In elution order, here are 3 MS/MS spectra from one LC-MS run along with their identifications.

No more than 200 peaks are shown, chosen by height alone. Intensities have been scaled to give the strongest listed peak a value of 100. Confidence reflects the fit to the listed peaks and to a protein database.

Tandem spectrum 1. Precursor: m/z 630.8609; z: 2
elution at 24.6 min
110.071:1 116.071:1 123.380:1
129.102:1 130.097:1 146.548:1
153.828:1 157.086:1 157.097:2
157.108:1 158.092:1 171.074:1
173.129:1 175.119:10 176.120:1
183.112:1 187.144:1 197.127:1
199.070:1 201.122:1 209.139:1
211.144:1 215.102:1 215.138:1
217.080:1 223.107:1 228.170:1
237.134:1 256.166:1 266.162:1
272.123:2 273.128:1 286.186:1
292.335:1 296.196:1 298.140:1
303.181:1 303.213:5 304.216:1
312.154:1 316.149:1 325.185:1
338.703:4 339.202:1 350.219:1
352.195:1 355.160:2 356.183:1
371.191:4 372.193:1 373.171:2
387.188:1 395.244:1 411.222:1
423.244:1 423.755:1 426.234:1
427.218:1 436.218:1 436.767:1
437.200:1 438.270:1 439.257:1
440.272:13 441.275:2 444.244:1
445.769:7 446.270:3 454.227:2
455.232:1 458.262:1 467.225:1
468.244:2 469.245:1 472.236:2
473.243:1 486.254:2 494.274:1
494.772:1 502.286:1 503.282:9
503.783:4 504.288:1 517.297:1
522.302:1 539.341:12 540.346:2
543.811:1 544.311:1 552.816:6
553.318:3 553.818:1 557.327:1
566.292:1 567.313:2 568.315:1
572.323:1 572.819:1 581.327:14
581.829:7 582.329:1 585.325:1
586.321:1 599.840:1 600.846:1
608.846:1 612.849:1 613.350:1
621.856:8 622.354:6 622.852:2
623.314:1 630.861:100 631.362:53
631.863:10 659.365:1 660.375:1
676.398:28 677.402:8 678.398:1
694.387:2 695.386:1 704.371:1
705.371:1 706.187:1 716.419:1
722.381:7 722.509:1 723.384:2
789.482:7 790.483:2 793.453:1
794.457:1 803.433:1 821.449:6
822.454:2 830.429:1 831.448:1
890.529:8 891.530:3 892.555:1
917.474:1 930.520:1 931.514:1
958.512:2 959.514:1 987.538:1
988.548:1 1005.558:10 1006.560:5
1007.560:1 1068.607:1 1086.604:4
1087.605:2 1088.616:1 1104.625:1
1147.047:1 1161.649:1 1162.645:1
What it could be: {"VGVDTIHVHKR": "confident, 99%"}
Mass error: -2.1 ppm
Measured neutral mass: 1259.707 Da
Fragment ions:
| m/z | ion |
|---|---|
| 110.071 | imm H |
| 129.102 | a(2) |
| 157.097 | b(2) |
| 157.108 | y(1)-H2O |
| 158.092 | y(1)-NH3 |
| 175.119 | y(1) |
| 176.120 | y(1) iso1 |
| 187.144 | int TI-CO |
| 197.127 | int TI-H2O |
| 199.070 | int DT-H2O |
| 209.139 | int HV-CO |
| 215.102 | int VD |
| 215.138 | int TI |
| 217.080 | int DT |
| 228.170 | a(3) |
| 237.134 | int HV |
| 256.166 | b(3) |
| 266.162 | int HK |
| 272.123 | int GVD |
| 273.128 | int GVD iso1 |
| 286.186 | y(2)-NH3 |
| 298.140 | int VDT-H2O |
| 303.213 | y(2) |
| 304.216 | y(2) iso1 |
| 316.149 | int VDT |
| 338.703 | y(5)^2 |
| 339.202 | y(5)^2 iso1 |
| 350.219 | int IHV |
| 352.195 | int TIH |
| 371.191 | b(4) |
| 372.193 | b(4) iso1 |
| 373.171 | int GVDT |
| 395.244 | y(6)^2 |
| 423.244 | y(3)-NH3 |
| 436.767 | y(7)-H2O^2 |
| 440.272 | y(3) |
| 441.275 | y(3) iso1 |
| 444.244 | a(5) |
| 445.769 | y(7)^2 |
| 446.270 | y(7)^2 iso1 |
| 454.227 | b(5)-H2O |
| 455.232 | b(5)-H2O iso1 |
| 467.225 | int DTIH |
| 472.236 | b(5) |
| 473.243 | b(5) iso1 |
| 494.274 | y(8)-H2O^2 |
| 494.772 | y(8)-NH3^2 |
| 502.286 | int HVHK |
| 503.282 | y(8)^2 |
| 503.783 | y(8)^2 iso1 |
| 504.288 | y(8)^2 iso2 |
| 539.341 | y(4) |
| 540.346 | y(4) iso1 |
| 543.811 | b(10)^2 |
| 544.311 | b(10)^2 iso1 |
| 552.816 | y(9)^2 |
| 553.318 | y(9)^2 iso1 |
| 553.818 | y(9)^2 iso2 |
| 557.327 | a(6) |
| 567.313 | b(6)-H2O |
| 568.315 | b(6)-H2O iso1 |
| 572.323 | y(10)-H2O^2 |
| 572.819 | y(10)-H2O^2 iso1 |
| 581.327 | y(10)^2 |
| 581.829 | y(10)^2 iso1 |
| 582.329 | y(10)^2 iso2 |
| 585.325 | b(6) |
| 621.856 | prec-H2O^2 |
| 622.354 | prec-H2O^2 iso1 |
| 622.852 | prec-H2O^2 iso2 |
| 630.861 | prec^2 |
| 631.362 | prec^2 iso1 |
| 631.863 | prec^2 iso2 |
| 676.398 | y(5) |
| 677.402 | y(5) iso1 |
| 694.387 | a(7) |
| 695.386 | a(7) iso1 |
| 704.371 | b(7)-H2O |
| 705.371 | b(7)-H2O iso1 |
| 722.381 | b(7) |
| 723.384 | b(7) iso1 |
| 789.482 | y(6) |
| 790.483 | y(6) iso1 |
| 793.453 | a(8) |
| 794.457 | a(8) iso1 |
| 803.433 | b(8)-H2O |
| 821.449 | b(8) |
| 822.454 | b(8) iso1 |
| 890.529 | y(7) |
| 891.530 | y(7) iso1 |
| 930.520 | a(9) |
| 958.512 | b(9) |
| 959.514 | b(9) iso1 |
| 987.538 | y(8)-H2O |
| 988.548 | y(8)-H2O iso1 |
| 1005.558 | y(8) |
| 1006.560 | y(8) iso1 |
| 1007.560 | y(8) iso2 |
| 1086.604 | b(10) |
| 1087.605 | b(10) iso1 |
| 1088.616 | b(10) iso2 |
| 1104.625 | y(9) |
| 1161.649 | y(10) |
| 1162.645 | y(10) iso1 |

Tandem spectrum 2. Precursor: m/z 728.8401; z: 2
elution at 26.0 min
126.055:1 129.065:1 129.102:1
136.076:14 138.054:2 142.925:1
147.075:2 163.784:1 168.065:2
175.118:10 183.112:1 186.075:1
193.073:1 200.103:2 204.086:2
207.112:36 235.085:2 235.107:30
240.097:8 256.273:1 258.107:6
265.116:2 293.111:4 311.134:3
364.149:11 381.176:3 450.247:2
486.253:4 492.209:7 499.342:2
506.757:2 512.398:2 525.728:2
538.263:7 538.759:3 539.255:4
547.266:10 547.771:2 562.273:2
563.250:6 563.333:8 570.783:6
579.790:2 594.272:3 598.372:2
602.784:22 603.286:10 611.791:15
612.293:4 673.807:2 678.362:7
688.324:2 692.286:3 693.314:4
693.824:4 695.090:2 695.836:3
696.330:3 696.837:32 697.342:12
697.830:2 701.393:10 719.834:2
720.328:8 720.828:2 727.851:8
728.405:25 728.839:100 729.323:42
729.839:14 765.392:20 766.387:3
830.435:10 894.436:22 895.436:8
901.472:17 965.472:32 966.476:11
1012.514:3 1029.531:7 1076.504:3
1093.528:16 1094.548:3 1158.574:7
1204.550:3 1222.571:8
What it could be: {"AYEQAESDIM(ox)KR": "confident, 99%"}
Mass error: -0.5 ppm
Measured neutral mass: 1455.666 Da
Fragment ions:
| m/z | ion |
|---|---|
| 136.076 | imm Y |
| 175.118 | y(1) |
| 200.103 | int QA |
| 207.112 | a(2) |
| 235.107 | b(2) |
| 240.097 | int EQ-H2O |
| 258.107 | int EQ |
| 265.116 | int YE-CO |
| 293.111 | int YE |
| 364.149 | b(3) |
| 450.247 | y(3) |
| 492.209 | b(4) |
| 538.263 | y(9)-H2O^2 |
| 538.759 | y(9)-NH3^2 |
| 539.255 | y(9)-NH3^2 iso1 |
| 547.266 | y(9)^2 |
| 547.771 | y(9)^2 iso1 |
| 563.250 | b(5) |
| 563.333 | y(4) |
| 579.790 | y(10)-CH4SO^2 |
| 602.784 | y(10)-H2O^2 |
| 603.286 | y(10)-H2O^2 iso1 |
| 611.791 | y(10)^2 |
| 612.293 | y(10)^2 iso1 |
| 678.362 | y(5) |
| 692.286 | b(6) |
| 693.314 | y(11)^2 |
| 696.837 | prec-CH4SO^2 |
| 697.342 | prec-CH4SO^2 iso1 |
| 701.393 | y(6)-CH4SO |
| 719.834 | prec-H2O^2 |
| 720.328 | prec-NH3^2 |
| 720.828 | prec-NH3^2 iso1 |
| 728.839 | prec^2 |
| 765.392 | y(6) |
| 830.435 | y(7)-CH4SO |
| 894.436 | y(7) |
| 895.436 | y(7) iso1 |
| 901.472 | y(8)-CH4SO |
| 965.472 | y(8) |
| 966.476 | y(8) iso1 |
| 1029.531 | y(9)-CH4SO |
| 1076.504 | y(9)-NH3 |
| 1093.528 | y(9) |
| 1158.574 | y(10)-CH4SO |
| 1204.550 | y(10)-H2O |
| 1222.571 | y(10) |

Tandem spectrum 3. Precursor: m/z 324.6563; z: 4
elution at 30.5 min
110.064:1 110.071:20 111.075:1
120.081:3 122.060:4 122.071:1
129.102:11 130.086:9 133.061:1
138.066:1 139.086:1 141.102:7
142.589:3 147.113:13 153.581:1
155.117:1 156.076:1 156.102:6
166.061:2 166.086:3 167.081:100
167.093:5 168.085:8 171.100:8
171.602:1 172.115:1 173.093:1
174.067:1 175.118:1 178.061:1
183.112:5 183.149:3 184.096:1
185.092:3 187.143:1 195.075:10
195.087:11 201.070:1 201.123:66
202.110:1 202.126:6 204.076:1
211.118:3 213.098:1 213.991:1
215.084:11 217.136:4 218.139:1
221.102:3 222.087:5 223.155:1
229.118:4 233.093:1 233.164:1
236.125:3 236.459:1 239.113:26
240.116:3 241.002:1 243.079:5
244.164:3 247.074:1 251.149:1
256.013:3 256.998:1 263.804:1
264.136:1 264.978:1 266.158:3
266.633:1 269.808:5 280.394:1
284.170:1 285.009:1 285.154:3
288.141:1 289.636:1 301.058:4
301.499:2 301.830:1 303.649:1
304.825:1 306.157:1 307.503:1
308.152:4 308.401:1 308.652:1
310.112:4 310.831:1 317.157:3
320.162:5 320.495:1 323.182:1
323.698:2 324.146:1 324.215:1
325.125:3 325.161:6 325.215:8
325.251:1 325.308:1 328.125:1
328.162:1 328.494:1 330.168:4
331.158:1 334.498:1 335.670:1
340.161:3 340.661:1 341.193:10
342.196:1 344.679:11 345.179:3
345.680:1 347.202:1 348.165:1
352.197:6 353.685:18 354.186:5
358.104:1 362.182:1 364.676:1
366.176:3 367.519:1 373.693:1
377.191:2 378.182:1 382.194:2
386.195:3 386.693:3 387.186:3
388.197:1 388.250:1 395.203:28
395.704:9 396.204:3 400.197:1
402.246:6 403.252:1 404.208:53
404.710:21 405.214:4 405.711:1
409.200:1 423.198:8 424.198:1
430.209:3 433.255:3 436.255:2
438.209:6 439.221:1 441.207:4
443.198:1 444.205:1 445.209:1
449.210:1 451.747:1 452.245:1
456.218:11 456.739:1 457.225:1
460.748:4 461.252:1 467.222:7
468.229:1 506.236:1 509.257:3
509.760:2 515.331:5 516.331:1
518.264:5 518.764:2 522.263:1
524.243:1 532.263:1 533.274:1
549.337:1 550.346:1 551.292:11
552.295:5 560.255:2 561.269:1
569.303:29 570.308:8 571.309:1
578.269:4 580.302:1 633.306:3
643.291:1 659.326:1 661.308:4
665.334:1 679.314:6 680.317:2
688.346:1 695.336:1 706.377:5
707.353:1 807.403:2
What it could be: {"EMDITHLDGHK": "confident, 99%"}
Mass error: -1.1 ppm
Measured neutral mass: 1294.596 Da
Fragment ions:
| m/z | ion |
|---|---|
| 110.071 | imm H |
| 111.075 | imm H iso1 |
| 129.102 | y(1)-H2O |
| 130.086 | y(1)-NH3 |
| 142.589 | y(2)^2 |
| 147.113 | y(1) |
| 171.100 | y(3)^2 |
| 171.602 | y(3)^2 iso1 |
| 233.093 | a(2) |
| 236.125 | y(6)^3 |
| 236.459 | y(6)^3 iso1 |
| 243.079 | b(2)-H2O |
| 266.158 | y(2)-H2O |
| 269.808 | y(7)^3 |
| 284.170 | y(2) |
| 285.154 | y(5)^2 |
| 307.503 | y(8)^3 |
| 310.112 | int DGH |
| 323.182 | y(3)-H2O |
| 330.168 | int DIT |
| 341.193 | y(3) |
| 342.196 | y(3) iso1 |
| 344.679 | y(6)-H2O^2 |
| 345.179 | y(6)-H2O^2 iso1 |
| 345.680 | y(6)-H2O^2 iso2 |
| 352.197 | int ITH |
| 353.685 | y(6)^2 |
| 354.186 | y(6)^2 iso1 |
| 358.104 | b(3)-H2O |
| 366.176 | int HLD |
| 395.203 | y(7)-H2O^2 |
| 395.704 | y(7)-H2O^2 iso1 |
| 396.204 | y(7)-H2O^2 iso2 |
| 404.208 | y(7)^2 |
| 404.710 | y(7)^2 iso1 |
| 405.214 | y(7)^2 iso2 |
| 405.711 | y(7)^2 iso3 |
| 423.198 | int HLDG |
| 424.198 | int HLDG iso1 |
| 438.209 | y(4)-H2O |
| 451.747 | y(8)-H2O^2 |
| 452.245 | y(8)-H2O^2 iso1 |
| 456.218 | y(4) |
| 457.225 | y(4) iso1 |
| 460.748 | y(8)^2 |
| 461.252 | y(8)^2 iso1 |
| 467.222 | int DITH |
| 468.229 | int DITH iso1 |
| 509.257 | y(9)-H2O^2 |
| 509.760 | y(9)-H2O^2 iso1 |
| 518.264 | y(9)^2 |
| 518.764 | y(9)^2 iso1 |
| 551.292 | y(5)-H2O |
| 552.295 | y(5)-H2O iso1 |
| 569.303 | y(5) |
| 570.308 | y(5) iso1 |
| 571.309 | y(5) iso2 |
| 688.346 | y(6)-H2O |
| 807.403 | y(7) |

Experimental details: Source organism: Homo sapiens. Spectra were acquired by HCD fragmentation.